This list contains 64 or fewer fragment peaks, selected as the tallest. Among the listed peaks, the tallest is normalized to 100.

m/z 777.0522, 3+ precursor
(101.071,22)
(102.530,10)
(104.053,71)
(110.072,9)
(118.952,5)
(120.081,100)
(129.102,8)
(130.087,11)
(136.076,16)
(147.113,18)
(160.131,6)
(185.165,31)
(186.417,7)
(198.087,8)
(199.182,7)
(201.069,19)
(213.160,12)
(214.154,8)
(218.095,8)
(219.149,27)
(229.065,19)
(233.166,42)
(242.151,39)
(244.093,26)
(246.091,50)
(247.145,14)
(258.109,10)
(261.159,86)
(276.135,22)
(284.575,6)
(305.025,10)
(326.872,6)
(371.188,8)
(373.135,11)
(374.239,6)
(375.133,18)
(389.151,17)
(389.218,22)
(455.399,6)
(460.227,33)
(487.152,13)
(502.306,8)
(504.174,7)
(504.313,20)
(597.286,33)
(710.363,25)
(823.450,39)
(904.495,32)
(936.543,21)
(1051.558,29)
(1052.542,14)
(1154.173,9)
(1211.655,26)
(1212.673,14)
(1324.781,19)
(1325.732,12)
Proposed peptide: MNEEMEQIIFQIILHGGNGR 90%
Modified residues: none | Chemical formula: C100H161N29O31S2 | Calculated mass: 2328.1355 Da | Explained intensity: 69% | Bonds covered: 9 of 19 | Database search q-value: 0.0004 | Protein: Lichenan-specific phosphotransferase enzyme IIA component (licA, P46319) | Species: Bacillus subtilis
Marked peaks:
(101.071,22) [imm Q]
(102.530,10) [n/a]
(104.053,71) [imm M]
(110.072,9) [imm H]
(118.952,5) [n/a]
(120.081,100) [imm F]
(129.102,8) [n/a]
(130.087,11) [n/a]
(136.076,16) [n/a]
(147.113,18) [n/a]
(160.131,6) [n/a]
(185.165,31) [n/a]
(186.417,7) [n/a]
(198.087,8) [n/a]
(199.182,7) [n/a]
(201.069,19) [n/a]
(213.160,12) [n/a]
(214.154,8) [internal-QI-CO]
(218.095,8) [a2]
(219.149,27) [n/a]
(229.065,19) [b2-NH3]
(233.166,42) [internal-IF-CO]
(242.151,39) [internal-QI]
(244.093,26) [internal-NE]
(246.091,50) [b2]
(247.145,14) [n/a]
(258.109,10) [internal-EQ]
(261.159,86) [internal-IF]
(276.135,22) [internal-FQ]
(284.575,6) [n/a]
(305.025,10) [n/a]
(326.872,6) [n/a]
(371.188,8) [n/a]
(373.135,11) [internal-NEE]
(374.239,6) [n/a]
(375.133,18) [b3]
(389.151,17) [internal-MEQ]
(389.218,22) [internal-IFQ]
(455.399,6) [n/a]
(460.227,33) [y5]
(487.152,13) [b4-NH3]
(502.306,8) [internal-QIIF]
(504.174,7) [b4]
(504.313,20) [n/a]
(597.286,33) [y6]
(710.363,25) [y7]
(823.450,39) [y8]
(904.495,32) [y16-H2O++]
(936.543,21) [y9]
(1051.558,29) [n/a]
(1052.542,14) [n/a]
(1154.173,9) [n/a]
(1211.655,26) [y11]
(1212.673,14) [n/a]
(1324.781,19) [n/a]
(1325.732,12) [n/a]

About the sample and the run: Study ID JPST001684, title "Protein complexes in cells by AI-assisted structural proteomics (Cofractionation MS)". In terms of species, the sample is from Bacillus subtilis subsp. subtilis str. 168. Digestion was done with trypsin. Spectra were acquired on Q Exactive.